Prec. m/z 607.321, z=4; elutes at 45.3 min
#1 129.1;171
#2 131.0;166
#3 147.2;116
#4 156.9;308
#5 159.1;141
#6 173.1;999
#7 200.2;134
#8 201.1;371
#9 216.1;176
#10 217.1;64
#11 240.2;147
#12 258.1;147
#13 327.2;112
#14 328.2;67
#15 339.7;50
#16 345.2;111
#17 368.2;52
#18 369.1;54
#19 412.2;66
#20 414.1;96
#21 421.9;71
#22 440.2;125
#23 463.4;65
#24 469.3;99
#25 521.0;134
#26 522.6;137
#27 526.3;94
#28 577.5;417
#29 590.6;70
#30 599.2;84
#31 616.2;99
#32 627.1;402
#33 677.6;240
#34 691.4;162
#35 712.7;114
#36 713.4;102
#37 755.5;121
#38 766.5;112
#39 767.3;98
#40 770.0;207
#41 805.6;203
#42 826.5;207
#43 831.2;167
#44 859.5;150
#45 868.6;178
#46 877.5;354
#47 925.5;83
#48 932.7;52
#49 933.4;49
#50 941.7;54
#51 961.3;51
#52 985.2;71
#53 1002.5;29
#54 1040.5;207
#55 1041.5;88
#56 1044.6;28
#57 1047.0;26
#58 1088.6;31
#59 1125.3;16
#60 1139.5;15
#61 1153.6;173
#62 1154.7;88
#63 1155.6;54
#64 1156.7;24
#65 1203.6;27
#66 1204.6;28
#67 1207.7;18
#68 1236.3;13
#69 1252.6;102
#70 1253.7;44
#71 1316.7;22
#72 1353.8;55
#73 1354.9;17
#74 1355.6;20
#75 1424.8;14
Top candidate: SLGSLSQGSANATVLDVAQTGGHKK
Est. probability: 0.99
Close rivals: none
Cleavages seen: 20 of 24 | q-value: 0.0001 | Protein: Rap guanine nucleotide exchange factor 2 (Rapgef2, Q8CHG7) | Protein's organism: Mus musculus | Observed mass: 2425.255 Da
Peak annotations: 147.2 (y1); 412.2 (y3); 469.3 (y4); 526.3 (y5); 755.5 (y7); 826.5 (y8); 925.5 (y9); 463.4 (y9^2); 1040.5 (y10); 521.0 (y10^2); 1153.6 (y11); 577.5 (y11^2); 1252.6 (y12); 627.1 (y12^2); 1353.8 (y13); 677.6 (y13^2); 1424.8 (y14); 712.7 (y14^2); 770.0 (y15^2); 805.6 (y16^2); 877.5 (y18^2); 941.7 (y19^2); 985.2 (y20^2); 201.1 (b2); 258.1 (b3); 345.2 (b4); 1002.5 (b11); 129.1 (y1-H2O); 868.6 (y18-H2O^2); 240.2 (b3-H2O); 327.2 (b4-H2O); 440.2 (b5-H2O); 173.1 (a2); 1154.7 (y11+i); 1253.7 (y12+i); 1354.9 (y13+i)

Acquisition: Organism(s): Mus musculus. Sample details: strain: Swiss; material: brain synaptic membrane fraction; time: postnatal day 15. Digestion: trypsin. Fragmentation: HCD; instrument: Orbitrap Fusion. Low-resolution MS/MS; allow 0.5 m/z on fragment masses.